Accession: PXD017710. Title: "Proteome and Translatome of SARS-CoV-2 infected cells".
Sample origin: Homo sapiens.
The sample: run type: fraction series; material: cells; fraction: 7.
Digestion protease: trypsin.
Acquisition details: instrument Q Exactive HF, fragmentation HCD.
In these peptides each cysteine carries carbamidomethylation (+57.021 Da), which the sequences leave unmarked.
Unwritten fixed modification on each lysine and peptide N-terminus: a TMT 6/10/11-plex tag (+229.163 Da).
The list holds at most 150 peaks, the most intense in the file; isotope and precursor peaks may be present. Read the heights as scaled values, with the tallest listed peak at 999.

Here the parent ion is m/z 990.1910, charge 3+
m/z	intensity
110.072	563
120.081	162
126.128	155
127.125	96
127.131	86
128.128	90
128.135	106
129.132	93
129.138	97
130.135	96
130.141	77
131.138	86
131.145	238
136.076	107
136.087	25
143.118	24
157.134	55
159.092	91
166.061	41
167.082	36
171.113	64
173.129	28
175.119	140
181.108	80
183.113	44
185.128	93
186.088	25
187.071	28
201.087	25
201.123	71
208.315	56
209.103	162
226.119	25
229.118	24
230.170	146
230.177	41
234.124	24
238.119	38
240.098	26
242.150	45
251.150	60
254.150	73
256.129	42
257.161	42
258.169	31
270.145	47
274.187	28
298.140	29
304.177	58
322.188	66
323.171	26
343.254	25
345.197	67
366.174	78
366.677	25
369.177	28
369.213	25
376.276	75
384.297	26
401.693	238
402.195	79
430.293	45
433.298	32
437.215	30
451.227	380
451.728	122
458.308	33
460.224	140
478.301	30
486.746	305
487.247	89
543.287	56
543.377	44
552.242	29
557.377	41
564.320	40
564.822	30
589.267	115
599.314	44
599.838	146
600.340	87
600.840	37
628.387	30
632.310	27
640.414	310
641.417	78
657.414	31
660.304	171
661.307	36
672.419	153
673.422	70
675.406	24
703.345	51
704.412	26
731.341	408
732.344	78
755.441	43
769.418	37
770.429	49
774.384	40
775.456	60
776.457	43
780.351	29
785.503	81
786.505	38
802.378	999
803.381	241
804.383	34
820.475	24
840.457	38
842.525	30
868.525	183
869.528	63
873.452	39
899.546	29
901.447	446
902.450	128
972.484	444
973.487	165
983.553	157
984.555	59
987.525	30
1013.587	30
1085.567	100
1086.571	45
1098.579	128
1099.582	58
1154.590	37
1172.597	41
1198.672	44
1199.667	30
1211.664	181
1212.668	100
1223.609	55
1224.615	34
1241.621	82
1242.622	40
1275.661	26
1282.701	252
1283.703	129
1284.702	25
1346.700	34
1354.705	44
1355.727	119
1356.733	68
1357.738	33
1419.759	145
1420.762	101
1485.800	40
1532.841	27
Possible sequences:
1) DDEAAAVALSSLIHALDDLDM(+15.99)VAIVR [0.99]
PTMs: oxidation on M21
Source protein: X-ray repair cross-complementing protein 5 (XRCC5, P13010)
Residues: 369-394
Neutral mass: 2967.551 Da
Order taken from the database: S11-I13, L16-D20, A23-I24
Labelled peaks:
802.378  b6
110.072  H immonium
901.447  b7
972.484  b8
731.341  b5
640.414  y6-CH4SO
1282.701  y12-CH4SO
803.381  b6 isotope
131.145  reporter
868.525  y8-CH4SO
1211.664  y11-CH4SO
660.304  b4
973.487  b8 isotope
209.103  int. HA
983.553  y9-CH4SO
126.128  reporter
230.170  whole tag
1419.759  y13-CH4SO
460.224  b2
175.119  y1
1283.703  y12-CH4SO isotope
902.450  b7 isotope
1098.579  y10-CH4SO
589.267  b3
128.135  reporter
1420.762  y13-CH4SO isotope
1085.567  b9
1212.668  y11-CH4SO isotope
129.138  reporter
130.135  reporter
127.125  reporter
129.132  reporter
185.128  int. AL
128.128  reporter
127.131  reporter
131.138  reporter
1241.621  b11-H2O
181.108  int. HA-CO
732.344  b5 isotope
641.417  y6-CH4SO isotope
130.141  reporter
201.123  int. LS
345.197  b1
322.188  int. IHA
171.113  int. AV
869.528  y8-CH4SO isotope
251.150  int. IH
984.555  y9-CH4SO isotope
1099.582  y10-CH4SO isotope
157.134  int. AL-CO
703.345  a5
242.150  int. AAV
1086.571  b9 isotope
183.113  int. LS-H2O
1354.705  b12-H2O
755.441  y7-CH4SO
257.161  y2-NH3
1172.597  b10
557.377  y5
1242.622  b11-H2O isotope
774.384  a6
1485.800  b13
873.452  a7
1154.590  b10-H2O
661.307  b4 isotope
804.383  b6 2nd isotope
1346.700  y12
458.308  y4
437.215  int. HALD
173.129  int. LS-CO
274.187  y2
1532.841  y14-CH4SO
632.310  a4
1275.661  y11
704.412  y6
1284.702  y12-CH4SO 2nd isotope
201.087  int. EA
143.118  int. AV-CO
229.118  int. LD